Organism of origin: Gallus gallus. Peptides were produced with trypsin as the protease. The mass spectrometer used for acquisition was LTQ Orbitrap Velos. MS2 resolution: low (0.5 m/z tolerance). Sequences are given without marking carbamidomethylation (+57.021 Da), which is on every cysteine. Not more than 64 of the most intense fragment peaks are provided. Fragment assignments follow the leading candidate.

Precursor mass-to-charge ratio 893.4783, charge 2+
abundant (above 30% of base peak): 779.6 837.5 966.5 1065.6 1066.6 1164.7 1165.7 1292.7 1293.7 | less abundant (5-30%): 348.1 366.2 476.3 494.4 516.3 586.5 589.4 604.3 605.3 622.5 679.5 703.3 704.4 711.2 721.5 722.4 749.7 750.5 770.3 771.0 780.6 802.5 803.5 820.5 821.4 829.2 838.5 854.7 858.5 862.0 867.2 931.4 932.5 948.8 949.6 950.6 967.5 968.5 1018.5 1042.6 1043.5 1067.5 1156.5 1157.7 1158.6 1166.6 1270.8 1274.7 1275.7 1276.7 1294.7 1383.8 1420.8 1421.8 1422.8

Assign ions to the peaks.
516.3 y4, 679.5 y5, 750.5 y6, 837.5 y7, 966.5 y8, 1065.6 y9, 1164.7 y10, 1292.7 y11, 1420.8 y12, 711.2 y12^2, 779.6 y13^2, 829.2 y14^2, 366.2 b3, 494.4 b4, 622.5 b5, 721.5 b6, 820.5 b7, 949.6 b8, 1270.8 b11, 1274.7 y11-H2O, 1275.7 y11-NH3, 348.1 b3-H2O, 476.3 b4-H2O, 604.3 b5-H2O, 802.5 b7-H2O, 931.4 b8-H2O, 1018.5 b9-H2O, 722.4 b6+i, 821.4 b7+i, 838.5 y7+i, 967.5 y8+i, 1066.6 y9+i, 1165.7 y10+i, 1276.7 y11-NH3+i, 1293.7 y11+i, 1421.8 y12+i

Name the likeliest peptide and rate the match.
EVHKQVVESAYEVIR (0.99)

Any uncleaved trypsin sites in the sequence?
The sequence shows 1: after K4.

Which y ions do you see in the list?
y4, y5, y6, y7, y8, y9, y10, y11, y12, y13 and y14.

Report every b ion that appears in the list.
b3, b4, b5, b6, b7, b8 and b11.

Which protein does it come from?
L-lactate dehydrogenase B chain (LDHB, P00337), residues 229 to 243.